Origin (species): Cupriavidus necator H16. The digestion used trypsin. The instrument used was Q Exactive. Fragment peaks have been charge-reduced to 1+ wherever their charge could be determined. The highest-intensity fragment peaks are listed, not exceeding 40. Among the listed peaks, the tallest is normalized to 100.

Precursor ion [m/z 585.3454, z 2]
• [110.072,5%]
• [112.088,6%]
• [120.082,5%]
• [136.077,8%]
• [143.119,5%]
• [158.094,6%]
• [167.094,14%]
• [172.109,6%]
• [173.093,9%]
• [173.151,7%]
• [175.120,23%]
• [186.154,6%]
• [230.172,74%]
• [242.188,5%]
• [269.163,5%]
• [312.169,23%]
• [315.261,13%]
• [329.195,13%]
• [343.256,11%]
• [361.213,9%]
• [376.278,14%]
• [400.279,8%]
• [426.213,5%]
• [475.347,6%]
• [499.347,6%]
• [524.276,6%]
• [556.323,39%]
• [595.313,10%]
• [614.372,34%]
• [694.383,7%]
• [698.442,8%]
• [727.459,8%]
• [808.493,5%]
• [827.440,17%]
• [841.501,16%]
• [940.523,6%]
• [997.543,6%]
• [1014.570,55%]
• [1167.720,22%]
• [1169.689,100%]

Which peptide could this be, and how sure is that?
(tmt)-IGVDLNPGR
Posterior probability: 0.99
Could also be: none close

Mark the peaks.
112.088 immonium R-NH3, 158.094 y1-NH3, 175.120 y1, 230.172 cleaved tag, 312.169 y3-NH3, 315.261 a1, 329.195 y3, 343.256 b1, 400.279 b2, 426.213 y4-NH3, 499.347 b3, 556.323 y5, 614.372 b4, 727.459 b5, 827.440 y8, 841.501 b6, 1169.689 p

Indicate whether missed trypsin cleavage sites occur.
It has none.

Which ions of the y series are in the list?
y1, y3, y5 and y8.